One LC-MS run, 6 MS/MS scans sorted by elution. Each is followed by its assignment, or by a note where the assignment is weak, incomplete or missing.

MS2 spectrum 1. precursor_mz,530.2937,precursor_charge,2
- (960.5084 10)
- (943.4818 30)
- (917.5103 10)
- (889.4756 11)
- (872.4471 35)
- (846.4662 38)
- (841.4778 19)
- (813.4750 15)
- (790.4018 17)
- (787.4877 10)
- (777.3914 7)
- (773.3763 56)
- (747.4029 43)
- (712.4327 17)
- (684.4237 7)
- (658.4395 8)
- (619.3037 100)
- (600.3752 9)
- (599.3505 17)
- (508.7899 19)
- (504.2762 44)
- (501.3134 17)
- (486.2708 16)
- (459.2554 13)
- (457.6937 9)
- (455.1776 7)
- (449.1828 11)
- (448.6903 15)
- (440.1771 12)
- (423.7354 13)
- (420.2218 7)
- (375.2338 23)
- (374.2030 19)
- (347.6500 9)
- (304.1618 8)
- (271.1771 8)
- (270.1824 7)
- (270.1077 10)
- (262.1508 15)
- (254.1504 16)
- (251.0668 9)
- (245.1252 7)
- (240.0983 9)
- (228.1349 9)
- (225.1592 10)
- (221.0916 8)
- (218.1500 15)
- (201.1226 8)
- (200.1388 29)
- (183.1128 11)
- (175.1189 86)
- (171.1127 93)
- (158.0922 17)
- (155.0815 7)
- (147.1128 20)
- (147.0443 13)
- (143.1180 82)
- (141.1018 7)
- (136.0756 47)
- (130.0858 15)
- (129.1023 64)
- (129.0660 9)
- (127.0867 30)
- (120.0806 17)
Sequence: [+43.0058]-VAVKDEISR (uncertain) or VAVK[+43.0058]DEISR (uncertain)
Explained peaks for the first candidate: 619.3037 = y5+, 175.1189 = y1+, 504.2762 = y4+, 747.4029 = y6+, 846.4662 = y7+, 375.2338 = y3+, 374.2030 = y6++, 158.0922 = y1-NH3+, 486.2708 = y4-H2O+, 262.1508 = y2+, 423.7354 = y7++, 459.2554 = y8++, 917.5103 = y8+, 245.1252 = y2-NH3+

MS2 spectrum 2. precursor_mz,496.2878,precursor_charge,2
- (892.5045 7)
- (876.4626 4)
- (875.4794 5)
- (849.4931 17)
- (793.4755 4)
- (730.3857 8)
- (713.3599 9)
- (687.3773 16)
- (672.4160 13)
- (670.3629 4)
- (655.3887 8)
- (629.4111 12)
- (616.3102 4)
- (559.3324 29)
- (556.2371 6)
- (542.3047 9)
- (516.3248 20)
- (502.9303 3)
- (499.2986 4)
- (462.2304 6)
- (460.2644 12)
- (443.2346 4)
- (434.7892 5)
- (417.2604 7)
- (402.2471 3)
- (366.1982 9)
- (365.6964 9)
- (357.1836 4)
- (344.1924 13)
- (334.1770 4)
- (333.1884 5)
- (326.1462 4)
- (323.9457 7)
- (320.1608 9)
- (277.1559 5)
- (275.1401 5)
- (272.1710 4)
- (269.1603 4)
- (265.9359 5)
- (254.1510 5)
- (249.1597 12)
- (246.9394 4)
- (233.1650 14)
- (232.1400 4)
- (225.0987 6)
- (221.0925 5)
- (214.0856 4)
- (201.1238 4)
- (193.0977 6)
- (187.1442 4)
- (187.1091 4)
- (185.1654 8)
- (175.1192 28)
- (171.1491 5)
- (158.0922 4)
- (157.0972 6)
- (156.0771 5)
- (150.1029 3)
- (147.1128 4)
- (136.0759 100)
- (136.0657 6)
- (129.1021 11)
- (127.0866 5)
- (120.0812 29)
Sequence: VGYLVNK[+43.0058]R (probable)
Explained peaks: 136.0759 = immonium Y, 559.3324 = y4+, 175.1192 = y1+, 672.4160 = y5+, 460.2644 = y3+, 249.1597 = internal YL-CO, 129.1021 = a2+, 542.3047 = y4-NH3+, 320.1608 = b3+, 655.3887 = y5-NH3+, 892.5045 = y7+, 193.0977 = internal GY-CO, 157.0972 = b2+, 875.4794 = y7-NH3+, 221.0925 = internal GY, 277.1559 = internal YL, 158.0922 = y1-NH3+, 334.1770 = internal GYL, 443.2346 = y3-NH3+

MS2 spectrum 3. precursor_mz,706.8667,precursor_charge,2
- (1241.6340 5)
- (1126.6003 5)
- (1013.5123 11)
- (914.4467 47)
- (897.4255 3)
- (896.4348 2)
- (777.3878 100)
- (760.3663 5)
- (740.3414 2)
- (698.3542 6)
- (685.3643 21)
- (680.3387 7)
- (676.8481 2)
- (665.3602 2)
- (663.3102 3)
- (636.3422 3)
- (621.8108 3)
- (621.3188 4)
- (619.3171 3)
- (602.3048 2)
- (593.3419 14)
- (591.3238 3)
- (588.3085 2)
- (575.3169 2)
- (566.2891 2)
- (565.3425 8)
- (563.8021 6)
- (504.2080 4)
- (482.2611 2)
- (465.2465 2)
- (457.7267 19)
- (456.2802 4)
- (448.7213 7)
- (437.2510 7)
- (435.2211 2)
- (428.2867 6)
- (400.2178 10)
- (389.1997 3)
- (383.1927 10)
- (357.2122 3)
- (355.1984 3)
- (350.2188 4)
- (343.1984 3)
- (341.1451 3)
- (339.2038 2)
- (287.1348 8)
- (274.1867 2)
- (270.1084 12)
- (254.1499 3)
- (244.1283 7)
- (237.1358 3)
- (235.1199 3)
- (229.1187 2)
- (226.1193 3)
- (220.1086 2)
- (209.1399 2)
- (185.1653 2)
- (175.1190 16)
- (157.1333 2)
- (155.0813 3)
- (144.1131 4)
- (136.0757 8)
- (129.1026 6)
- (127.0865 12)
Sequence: K[+43.0058]DLVHPNEYVR (uncertain) or [+43.0058]-KDLVHPNEYVR (outside chance)
Explained peaks for the first candidate: 777.3878 = y6+, 914.4467 = y7+, 457.7267 = y7++, 175.1190 = y1+, 270.1084 = b2-NH3+, 1013.5123 = y8+, 400.2178 = b3+, 383.1927 = b3-NH3+, 136.0757 = immonium Y, 287.1348 = b2+, 437.2510 = y3+, 448.7213 = y7-H2O++, 680.3387 = y5+, 698.3542 = precursor-NH3++, 563.8021 = y9++, 1241.6340 = y10+, 1126.6003 = y9+, 760.3663 = y6-NH3+, 350.2188 = internal LVH, 504.2080 = internal PNEY, 621.3188 = y10++, 144.1131 = a1+, 235.1199 = internal HP, 619.3171 = b5-NH3+, 237.1358 = internal VH, 341.1451 = internal PNE, 663.3102 = y5-NH3+, 897.4255 = y7-NH3+, 636.3422 = b5+, 389.1997 = y6++, 229.1187 = internal DL, 566.2891 = y4+, 482.2611 = b4-NH3+, 465.2465 = internal DLVH, 896.4348 = y7-H2O+, 274.1867 = y2+, 209.1399 = internal VH-CO

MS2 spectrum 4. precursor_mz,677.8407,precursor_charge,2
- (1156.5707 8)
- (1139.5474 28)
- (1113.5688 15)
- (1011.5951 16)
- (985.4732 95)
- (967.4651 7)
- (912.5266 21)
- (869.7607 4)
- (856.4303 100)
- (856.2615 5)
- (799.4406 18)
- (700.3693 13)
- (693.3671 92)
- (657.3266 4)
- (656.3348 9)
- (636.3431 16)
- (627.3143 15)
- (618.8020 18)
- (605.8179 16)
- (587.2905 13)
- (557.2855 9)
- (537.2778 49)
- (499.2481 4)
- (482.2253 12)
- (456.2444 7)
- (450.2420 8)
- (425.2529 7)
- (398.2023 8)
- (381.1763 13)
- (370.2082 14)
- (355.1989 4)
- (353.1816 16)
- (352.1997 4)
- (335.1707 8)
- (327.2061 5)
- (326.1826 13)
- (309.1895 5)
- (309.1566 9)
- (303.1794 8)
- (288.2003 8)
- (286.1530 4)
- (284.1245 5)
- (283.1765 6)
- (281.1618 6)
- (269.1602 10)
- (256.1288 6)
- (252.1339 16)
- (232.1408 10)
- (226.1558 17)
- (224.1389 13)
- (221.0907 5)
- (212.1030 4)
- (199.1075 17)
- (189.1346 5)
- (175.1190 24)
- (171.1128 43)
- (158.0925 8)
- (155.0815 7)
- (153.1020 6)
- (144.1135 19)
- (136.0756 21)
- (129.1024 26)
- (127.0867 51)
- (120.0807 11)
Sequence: TPK[+43.0058]EYGVSFAGR (probable)
Explained peaks: 856.4303 = y8+, 985.4732 = y9+, 693.3671 = y7+, 537.2778 = y5+, 171.1128 = a2+, 1139.5474 = y10-NH3+, 175.1190 = y1+, 136.0756 = immonium Y, 618.8020 = y11-NH3++, 199.1075 = b2+, 636.3431 = y6+, 353.1816 = b3-NH3+, 627.3143 = y11++, 370.2082 = b3+, 482.2253 = b4-NH3+, 120.0807 = immonium F, 269.1602 = internal PK[+43.0058], 232.1408 = y2+, 450.2420 = y4+, 1156.5707 = y10+, 398.2023 = internal PK[+43.0058]E, 158.0925 = y1-NH3+, 303.1794 = y3+, 967.4651 = y9-H2O+, 221.0907 = internal YG, 286.1530 = y3-NH3+, 352.1997 = b3-H2O+, 499.2481 = b4+

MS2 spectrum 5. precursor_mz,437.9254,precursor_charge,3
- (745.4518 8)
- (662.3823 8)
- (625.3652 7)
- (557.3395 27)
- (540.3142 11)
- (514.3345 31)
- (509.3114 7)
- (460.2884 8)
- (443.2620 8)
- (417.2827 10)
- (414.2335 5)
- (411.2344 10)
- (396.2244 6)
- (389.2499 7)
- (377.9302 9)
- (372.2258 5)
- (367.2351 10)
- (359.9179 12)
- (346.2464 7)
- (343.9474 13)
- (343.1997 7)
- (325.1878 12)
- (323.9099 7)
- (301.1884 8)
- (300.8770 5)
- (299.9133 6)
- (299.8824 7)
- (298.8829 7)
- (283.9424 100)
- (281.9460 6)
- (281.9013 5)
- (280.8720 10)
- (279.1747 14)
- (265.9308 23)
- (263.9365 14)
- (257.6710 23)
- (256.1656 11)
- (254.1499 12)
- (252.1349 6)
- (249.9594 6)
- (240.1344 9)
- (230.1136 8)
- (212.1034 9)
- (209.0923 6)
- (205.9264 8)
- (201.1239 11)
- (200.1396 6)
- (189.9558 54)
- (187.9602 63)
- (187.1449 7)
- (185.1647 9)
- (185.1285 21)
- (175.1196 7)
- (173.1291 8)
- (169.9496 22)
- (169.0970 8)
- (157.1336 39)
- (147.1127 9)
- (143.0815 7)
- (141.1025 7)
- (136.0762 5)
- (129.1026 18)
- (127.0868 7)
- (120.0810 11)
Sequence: ALAASLVEPAAK[+43.0058]K (probable)
Explained peaks: 157.1336 = a2+, 557.3395 = y5+, 185.1285 = b2+, 129.1026 = y1-H2O+, 279.1747 = y5++, 256.1656 = b3+, 540.3142 = y5-NH3+, 411.2344 = internal PAAK[+43.0058], 147.1127 = y1+, 212.1034 = internal AAS-H2O, 240.1344 = internal PAA, 230.1136 = internal AAS, 460.2884 = y4+, 443.2620 = y4-NH3+, 301.1884 = y2-NH3+, 389.2499 = y3+, 509.3114 = b6-H2O+, 343.1997 = internal LAAS, 396.2244 = b5-H2O+, 414.2335 = b5+, 372.2258 = y3-NH3+

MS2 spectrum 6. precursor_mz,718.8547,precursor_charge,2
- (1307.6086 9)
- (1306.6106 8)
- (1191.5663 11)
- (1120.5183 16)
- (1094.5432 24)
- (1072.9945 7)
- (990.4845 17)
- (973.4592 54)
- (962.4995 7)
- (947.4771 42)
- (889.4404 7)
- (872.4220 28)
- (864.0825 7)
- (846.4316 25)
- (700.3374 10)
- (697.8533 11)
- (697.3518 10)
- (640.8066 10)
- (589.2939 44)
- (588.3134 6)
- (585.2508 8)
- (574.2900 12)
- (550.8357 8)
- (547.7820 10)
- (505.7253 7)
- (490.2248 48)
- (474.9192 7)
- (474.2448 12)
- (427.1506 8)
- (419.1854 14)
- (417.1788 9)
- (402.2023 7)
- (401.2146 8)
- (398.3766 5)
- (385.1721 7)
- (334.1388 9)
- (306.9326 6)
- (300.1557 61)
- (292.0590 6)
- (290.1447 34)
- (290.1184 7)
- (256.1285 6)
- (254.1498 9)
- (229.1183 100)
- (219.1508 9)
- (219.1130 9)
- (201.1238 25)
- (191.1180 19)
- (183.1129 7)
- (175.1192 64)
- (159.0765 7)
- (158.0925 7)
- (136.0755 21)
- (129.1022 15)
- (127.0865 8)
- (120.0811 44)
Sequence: IDAFTK[+43.0058]EVAEDR (favoured) or [+43.0058]-IDAFTKEVAEDR (outside chance)
Explained peaks for the first candidate: 229.1183 = b2+, 175.1192 = y1+, 300.1557 = b3+, 973.4592 = y8-NH3+, 490.2248 = y4+, 589.2939 = y5+, 120.0811 = immonium F, 947.4771 = b8+, 290.1447 = y2+, 201.1238 = a2+, 191.1180 = internal AF-CO, 990.4845 = y8+, 1120.5183 = y9-NH3+, 419.1854 = y3+, 574.2900 = b10++, 474.2448 = b8++, 1191.5663 = y10-NH3+, 334.1388 = internal DAF, 219.1130 = internal AF, 158.0925 = y1-NH3+, 889.4404 = y7+

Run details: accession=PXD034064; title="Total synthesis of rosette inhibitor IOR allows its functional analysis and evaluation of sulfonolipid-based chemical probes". The study examines the function and protein binding partners of the bacterial sulfonolipid IOR-1A, an inhibitor of rosette formation in the choanoflagellate Salpingoeca rosetta. Synthetic photoaffinity IOR probes were applied to live cells or lysates of S. rosetta and of the bacteria Algoriphagus machipongonensis and Echinicola pacifica. After UV crosslinking, probe-bound proteins were enriched and identified by chemical proteomics. Protease: trypsin.